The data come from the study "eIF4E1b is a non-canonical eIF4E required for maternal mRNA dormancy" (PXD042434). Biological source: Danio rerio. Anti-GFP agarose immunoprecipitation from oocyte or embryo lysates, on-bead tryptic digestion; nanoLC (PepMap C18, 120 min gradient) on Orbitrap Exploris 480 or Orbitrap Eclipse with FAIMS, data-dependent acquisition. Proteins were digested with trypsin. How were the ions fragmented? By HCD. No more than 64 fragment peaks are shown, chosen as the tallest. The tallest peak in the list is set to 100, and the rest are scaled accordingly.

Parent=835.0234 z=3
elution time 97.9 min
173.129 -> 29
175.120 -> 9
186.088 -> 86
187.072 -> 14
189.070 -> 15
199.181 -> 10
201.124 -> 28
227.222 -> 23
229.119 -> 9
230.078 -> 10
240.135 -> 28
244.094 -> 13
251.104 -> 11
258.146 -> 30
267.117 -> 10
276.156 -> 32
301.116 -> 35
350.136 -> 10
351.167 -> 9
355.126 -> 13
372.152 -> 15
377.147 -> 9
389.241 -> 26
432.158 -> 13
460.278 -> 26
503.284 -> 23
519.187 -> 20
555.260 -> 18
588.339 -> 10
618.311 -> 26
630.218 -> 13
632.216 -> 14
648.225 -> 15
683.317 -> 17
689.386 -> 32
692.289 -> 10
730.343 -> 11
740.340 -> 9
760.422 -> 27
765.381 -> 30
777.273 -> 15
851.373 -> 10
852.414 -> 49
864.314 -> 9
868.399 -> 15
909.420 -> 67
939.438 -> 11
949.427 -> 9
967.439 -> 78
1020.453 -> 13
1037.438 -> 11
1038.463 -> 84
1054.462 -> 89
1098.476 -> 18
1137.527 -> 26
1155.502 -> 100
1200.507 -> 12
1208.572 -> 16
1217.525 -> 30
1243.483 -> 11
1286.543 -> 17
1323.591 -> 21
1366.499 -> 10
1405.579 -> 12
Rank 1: (-17.03)-QKWEQGQADYMGMDSFDNIEK
Match probability: 0.99
Next best: none in contention
Modified residues: cyclisation to pyroglutamate on the N-terminus | Formula: C108H155N27O38S2 | Mass error: +0.6 ppm | Explained intensity: 56% | Bonds covered: 17 of 20 | Species: Danio rerio | Measured neutral mass: 2502.048 Da
Identified fragments: [(1155.502, "y10"), (1054.462, "b9"), (186.088, "int(QG)"), (967.439, "y8"), (852.414, "y7"), (276.156, "y2"), (258.146, "y2-H2O"), (765.381, "y6"), (1217.525, "b10"), (240.135, "b2"), (618.311, "y5"), (389.241, "y3"), (503.284, "y4"), (1098.476, "y9"), (555.260, "b4"), (683.317, "b5"), (1286.543, "y11"), (189.070, "int(MG)"), (868.399, "b7"), (372.152, "int(GQAD)"), (187.072, "int(AD)"), (1405.579, "b12"), (1200.507, "b10-NH3"), (1037.438, "b9-NH3"), (939.438, "b8"), (350.136, "int(ADY)"), (851.373, "b7-NH3"), (230.078, "int(DN)"), (377.147, "int(FDN)"), (949.427, "y8-H2O"), (740.340, "b6")]